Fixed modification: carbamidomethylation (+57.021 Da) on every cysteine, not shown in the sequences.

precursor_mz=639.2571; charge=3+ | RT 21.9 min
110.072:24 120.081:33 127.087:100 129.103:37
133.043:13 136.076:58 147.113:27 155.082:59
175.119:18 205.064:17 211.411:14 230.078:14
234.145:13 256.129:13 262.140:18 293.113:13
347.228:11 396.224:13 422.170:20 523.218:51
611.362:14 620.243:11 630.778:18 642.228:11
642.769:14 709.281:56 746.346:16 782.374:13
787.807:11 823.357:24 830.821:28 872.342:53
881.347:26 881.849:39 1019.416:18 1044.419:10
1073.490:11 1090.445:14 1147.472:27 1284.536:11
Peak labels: {"147.11": "y1 +K", "262.14": "y2 +D", "422.17": "y3 +C", "523.22": "y4 +T", "709.28": "y6 +AD", "872.34": "y7 +Y", "1019.42": "y8 +F", "1090.45": "y9 +A", "1147.47": "y10 +G", "1284.54": "y11 +H", "642.77": "y11²⁺", "830.82": "y14²⁺ +SCE", "881.35": "y15²⁺ +T", "155.08": "b2 +GP", "256.13": "b3 +T", "1044.42": "b10", "129.10": "y1-H2O", "127.09": "a2", "110.07": "imm H", "120.08": "imm F", "133.04": "imm C(cam)", "136.08": "imm Y", "881.85": "y15²⁺ 13C"}
Peptide call: GPTSCEHGAFYADTCDK - confident, 99%
Modifications: only the fixed ones; Molecular formula: C79H114N22O30S2; Calculated mass: 1914.7513 Da; Error: -0.9 ppm; Bond coverage: 12 of 16; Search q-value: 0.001; Stretches of unproven order: G1-P2, S4-E6, A12-D13

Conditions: Peptides were generated by digestion with trypsin. MS/MS acquired on Q Exactive HF.